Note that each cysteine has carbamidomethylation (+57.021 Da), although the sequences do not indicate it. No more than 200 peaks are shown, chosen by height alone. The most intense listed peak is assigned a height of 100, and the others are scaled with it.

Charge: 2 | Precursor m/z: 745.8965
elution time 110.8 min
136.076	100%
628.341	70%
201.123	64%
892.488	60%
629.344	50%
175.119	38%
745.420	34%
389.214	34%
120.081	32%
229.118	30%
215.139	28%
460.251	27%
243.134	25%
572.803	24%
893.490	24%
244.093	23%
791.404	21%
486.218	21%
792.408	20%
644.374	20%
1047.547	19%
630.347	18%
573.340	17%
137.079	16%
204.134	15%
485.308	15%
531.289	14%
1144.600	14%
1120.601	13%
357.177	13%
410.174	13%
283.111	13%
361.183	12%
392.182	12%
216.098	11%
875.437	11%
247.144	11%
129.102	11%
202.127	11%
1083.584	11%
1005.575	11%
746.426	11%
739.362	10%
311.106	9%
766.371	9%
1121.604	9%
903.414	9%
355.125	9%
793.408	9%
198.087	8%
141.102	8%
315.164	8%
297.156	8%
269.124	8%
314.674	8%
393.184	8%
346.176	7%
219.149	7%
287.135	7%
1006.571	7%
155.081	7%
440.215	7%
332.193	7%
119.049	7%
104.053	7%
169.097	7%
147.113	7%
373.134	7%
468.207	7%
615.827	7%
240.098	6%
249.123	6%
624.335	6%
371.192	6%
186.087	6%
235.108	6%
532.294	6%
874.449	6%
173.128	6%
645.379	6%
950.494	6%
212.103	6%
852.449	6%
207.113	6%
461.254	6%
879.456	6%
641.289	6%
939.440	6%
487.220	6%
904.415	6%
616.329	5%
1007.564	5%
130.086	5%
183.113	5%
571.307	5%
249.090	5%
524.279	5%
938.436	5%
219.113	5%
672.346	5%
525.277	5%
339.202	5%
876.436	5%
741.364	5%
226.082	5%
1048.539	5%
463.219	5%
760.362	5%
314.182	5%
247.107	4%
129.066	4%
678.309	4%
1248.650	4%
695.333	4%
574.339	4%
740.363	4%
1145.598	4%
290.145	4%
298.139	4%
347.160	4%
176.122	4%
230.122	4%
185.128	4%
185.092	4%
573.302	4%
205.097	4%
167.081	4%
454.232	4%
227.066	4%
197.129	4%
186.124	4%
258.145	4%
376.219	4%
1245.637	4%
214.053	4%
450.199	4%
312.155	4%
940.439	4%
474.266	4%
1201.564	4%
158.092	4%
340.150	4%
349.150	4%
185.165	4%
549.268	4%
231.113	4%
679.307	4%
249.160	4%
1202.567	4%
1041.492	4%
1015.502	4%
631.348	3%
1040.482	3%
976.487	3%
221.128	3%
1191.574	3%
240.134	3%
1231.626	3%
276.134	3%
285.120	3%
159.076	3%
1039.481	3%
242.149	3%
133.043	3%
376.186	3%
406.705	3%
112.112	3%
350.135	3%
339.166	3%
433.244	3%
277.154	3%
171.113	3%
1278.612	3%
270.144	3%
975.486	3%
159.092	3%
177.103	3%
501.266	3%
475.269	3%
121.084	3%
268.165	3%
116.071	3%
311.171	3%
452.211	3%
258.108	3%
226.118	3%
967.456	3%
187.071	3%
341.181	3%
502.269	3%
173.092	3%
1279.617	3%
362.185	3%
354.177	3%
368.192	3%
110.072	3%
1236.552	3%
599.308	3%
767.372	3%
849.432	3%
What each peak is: y9+ at 892.488, y4+ at 389.214, immonium F at 120.081, a2+ at 215.139, y5+ at 460.251, b2+ at 243.134, y9+ iso1 at 893.490, b4+ at 486.218, y7+ at 644.374, y6+ at 573.340, y2+ at 204.134, y11+ at 1120.601, QDI internal at 357.177, y1-H2O+ at 129.102, y10+ at 1005.575, y11+ iso1 at 1121.604, EQD-H2O internal at 355.125, y3-NH3+ at 315.164, y10+ iso1 at 1006.571, y3+ at 332.193, y1+ at 147.113, EQD internal at 373.134, b4-H2O+ at 468.207, y12-H2O++ at 615.827, b3+ at 371.192, y7+ iso1 at 645.379, y5+ iso1 at 461.254, b4+ iso1 at 487.220, y12-H2O++ iso1 at 616.329, y1-NH3+ at 130.086, a5+ at 571.307, y3-H2O+ at 314.182, y12+ at 1248.650, y6+ iso1 at 574.339, y2-H2O+ at 186.124, y12-NH3+ at 1231.626, LAG internal at 242.149, DIF internal at 376.186, IFTA internal at 433.244, immonium F iso1 at 121.084, b5+ at 599.308
Plausible peptides:
1) LEQDIFTALAGQGK (secure, 99%)
Mass error: +0.5 ppm; Cleavages seen: 11 of 13; From protein: GDP-mannose pyrophosphorylase Aa (gmppaa, A0A8C4I1U1); Protein's organism: Dicentrarchus labrax
Looks chimeric with: DLYANTVLSGGTTM(+15.99)YPGIADR, charge 3, m/z 744.36; its peaks: y1+ at 175.119, b2+ at 229.118, y2+ at 290.145, y3+ at 361.183, b3+ at 392.182, b4+ at 463.219, y4+ at 474.266, y5+ at 531.289, y6+ at 628.341, b6+ at 678.309, y7+ at 791.404, y8+ at 938.436, y9+ at 1039.481

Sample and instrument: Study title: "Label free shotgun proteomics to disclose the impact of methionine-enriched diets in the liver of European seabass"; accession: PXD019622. The sample was obtained from Dicentrarchus labrax. Sample conditions: material: liver; time: 85 days of feeding. The digestion used trypsin. Instrument: Q Exactive.